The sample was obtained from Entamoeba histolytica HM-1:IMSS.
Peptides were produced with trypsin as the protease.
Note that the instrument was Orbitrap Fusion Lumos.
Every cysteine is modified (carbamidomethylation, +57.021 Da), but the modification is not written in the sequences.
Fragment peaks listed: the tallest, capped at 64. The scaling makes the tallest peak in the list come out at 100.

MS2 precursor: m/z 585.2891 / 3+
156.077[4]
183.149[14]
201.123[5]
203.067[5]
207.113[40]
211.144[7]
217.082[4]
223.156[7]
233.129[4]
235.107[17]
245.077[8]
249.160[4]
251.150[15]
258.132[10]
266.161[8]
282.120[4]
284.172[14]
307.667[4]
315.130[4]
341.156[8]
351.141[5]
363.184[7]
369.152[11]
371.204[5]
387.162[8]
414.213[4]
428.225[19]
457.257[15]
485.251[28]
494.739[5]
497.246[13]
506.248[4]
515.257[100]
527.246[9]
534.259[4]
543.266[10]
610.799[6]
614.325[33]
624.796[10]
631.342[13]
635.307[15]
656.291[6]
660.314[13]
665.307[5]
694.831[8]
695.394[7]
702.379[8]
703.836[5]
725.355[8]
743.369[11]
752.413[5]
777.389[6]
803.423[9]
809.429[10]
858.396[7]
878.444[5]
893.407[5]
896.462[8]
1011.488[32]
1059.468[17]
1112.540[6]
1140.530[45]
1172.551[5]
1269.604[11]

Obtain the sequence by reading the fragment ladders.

Precursor m/z = 585.2891, charge = 3+, neutral mass = 1752.845 Da.

The y ions, taken from the C-terminus, build up from water plus a proton (19.018):
y2 284.172: +265.154 = possibly H + K (order not shown)
y3 371.204: +87.032 = S
y4 428.225: +57.021 = G
y5 515.257: +87.032 = S
y6 614.325: +99.068 = V
y7 743.369: +129.044 = E
y8 858.396: +115.027 = D
y(n) 1059.468: +201.072 = possibly N + S (order not shown)
y(n) 1172.551: +113.083 = L/I
y(n) 1269.604: +97.053 = P
Beyond the last y ion, up to the whole peptide (MH+): 484.25 = an unread stretch

b-ion ladder, read starting at the N-terminus, from a single proton (1.007):
b2 235.107: +234.100 = possibly A + Y, or F + S, or H + P (order not shown)
b4 485.251: +250.144 = possibly H + L/I (order not shown)
b6 695.394: +210.143 = possibly L/I + P (order not shown)
b7 752.413: +57.019 = G
b8 809.429: +57.016 = G
b9 896.462: +87.033 = S
b10 1011.488: +115.026 = D
b11 1140.530: +129.042 = E

The steps fix [234.100 Da][250.144 Da]PLGGSDEVSGS[265.154 Da], where a mass stands for residues that they leave open. Mass does not tell L from I, so L stands for either.

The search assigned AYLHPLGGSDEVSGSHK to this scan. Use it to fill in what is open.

AY accounts for the 234.100 gap (calc. 234.100).
LH accounts for the 250.144 gap (calc. 250.143).
HK accounts for the 265.154 gap (calc. 265.154).
The whole peptide comes to 1752.843 Da, against 1752.845 measured.

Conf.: 99%
Peak annotations:
183.149,int. PL-28
203.067,int. SD
207.113,a2
211.144,int. PL
217.082,int. DE-28
223.156,int. LH-28
235.107,b2
245.077,int. DE
251.150,int. LH
258.132,y5^2
266.161,y2-18
282.120,int. GSH
284.172,y2
307.667,y6^2
363.184,y7-18^2
369.152,int. SGSH
371.204,y3
414.213,int. YLH
428.225,y4
457.257,a4
485.251,b4
497.246,y5-18
506.248,b10^2
515.257,y5
527.246,int. PLGGSD
614.325,y6
635.307,y13^2
694.831,y14-18^2
695.394,b6
703.836,y14^2
725.355,y7-18
743.369,y7
752.413,b7
809.429,b8
858.396,y8
878.444,b9-18
896.462,b9
1011.488,b10
1059.468,y11
1112.540,a11
1140.530,b11
1172.551,y12
1269.604,y13